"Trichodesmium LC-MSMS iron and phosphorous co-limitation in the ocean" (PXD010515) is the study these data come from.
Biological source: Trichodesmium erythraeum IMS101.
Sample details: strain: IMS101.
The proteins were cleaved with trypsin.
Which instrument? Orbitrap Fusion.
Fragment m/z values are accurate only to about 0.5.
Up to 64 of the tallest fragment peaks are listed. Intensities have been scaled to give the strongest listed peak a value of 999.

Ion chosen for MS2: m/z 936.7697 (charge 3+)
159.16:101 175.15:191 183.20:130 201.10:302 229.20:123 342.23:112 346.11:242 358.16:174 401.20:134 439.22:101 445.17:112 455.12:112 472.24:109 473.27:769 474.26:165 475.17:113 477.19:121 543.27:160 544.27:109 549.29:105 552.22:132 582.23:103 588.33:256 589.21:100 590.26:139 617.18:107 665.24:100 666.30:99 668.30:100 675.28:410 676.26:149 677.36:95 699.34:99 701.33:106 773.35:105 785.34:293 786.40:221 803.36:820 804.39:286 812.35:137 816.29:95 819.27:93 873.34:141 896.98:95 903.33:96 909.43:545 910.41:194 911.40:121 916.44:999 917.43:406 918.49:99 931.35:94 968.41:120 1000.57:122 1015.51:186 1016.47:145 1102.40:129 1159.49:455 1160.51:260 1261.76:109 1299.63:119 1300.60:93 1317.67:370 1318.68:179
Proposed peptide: GC(+57.02)QMLEDDPIFNAGTGSVLQSDGQIR (99%)
Modified residues: carbamidomethylation on C2 | Error: +0.7 ppm | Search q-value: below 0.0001 | Source protein: Asparaginase (Tery_0258, Q119T2) | Protein positions: 52-77
Peak annotations: 175.15 = y1 | 346.11 = b3 | 473.27 = y4 | 474.26 = y4 13C | 477.19 = b4 | 588.33 = y5 | 589.21 = y5 13C | 590.26 = b5 | 675.28 = y6 | 676.26 = y6 13C | 701.33 = b6-H2O | 785.34 = y7-H2O | 803.36 = y7 | 804.39 = y7 13C | 816.29 = b7-H2O or b15-H2O²⁺ | 916.44 = y8 | 917.43 = y8 13C | 931.35 = b8-H2O | 1015.51 = y9 | 1016.47 = y9 13C | 1159.49 = b10 or y11 | 1299.63 = y13-H2O | 1300.60 = y13-H2O 13C | 1317.67 = y13 or b25²⁺